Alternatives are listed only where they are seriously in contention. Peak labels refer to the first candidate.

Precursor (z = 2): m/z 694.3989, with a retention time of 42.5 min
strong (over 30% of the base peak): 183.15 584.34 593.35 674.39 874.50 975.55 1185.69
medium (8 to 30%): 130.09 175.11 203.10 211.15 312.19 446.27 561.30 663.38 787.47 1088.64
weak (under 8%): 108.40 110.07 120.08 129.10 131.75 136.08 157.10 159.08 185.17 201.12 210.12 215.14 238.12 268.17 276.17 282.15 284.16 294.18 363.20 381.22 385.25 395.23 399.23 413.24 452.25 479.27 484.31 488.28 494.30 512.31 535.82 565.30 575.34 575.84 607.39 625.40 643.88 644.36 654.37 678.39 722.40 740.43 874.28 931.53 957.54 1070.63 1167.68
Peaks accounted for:
276.17 y2 +TR
446.27 y4 +GI
561.30 y5 +D
674.39 y6 +L
787.47 y7 +I
874.50 y8 +S
975.55 y9 +T
488.28 y9++
1088.64 y10 +L
1185.69 y11 +P
593.35 y11++
643.88 y12++ +T
203.10 b2 +TT
413.24 b4 +PL
957.54 y9-H2O
479.27 y9-H2O++
1070.63 y10-H2O
535.82 y10-H2O++
1167.68 y11-H2O
584.34 y11-H2O++
282.15 b3-H2O
395.23 b4-H2O
175.11 a2
385.25 a4
183.15 internal-PL-CO
201.12 internal-SI
211.15 internal-PL
215.14 internal-LT
294.18 internal-TPL-H2O
312.19 internal-TPL
399.23 internal-PLTS
512.31 internal-PLTSI
625.40 internal-PLTSIL
Sequence: TTPLTSILDGITR, probability 0.99
PTMs: none
Chemical formula: C60H106N16O21
Error: +8.2 ppm
Bond coverage: 10 of 12
From protein: Branched-chain-amino-acid aminotransferase (ilvE, Q725L6)
Organism: Nitratidesulfovibrio vulgaris
Residues the ladder does not order: G10-I11, T12-R13

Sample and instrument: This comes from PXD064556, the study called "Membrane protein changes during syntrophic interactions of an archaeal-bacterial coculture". Organisms in this study: Nitratidesulfovibrio vulgaris str. Hildenborough and Methanococcus maripaludis S2. Sample details: material: whole cells; medium: CCMA medium, anaerobic, 37 °C; time: stationary phase. Cleavage enzyme: trypsin. Instrument and fragmentation method: Orbitrap Exploris 480, HCD.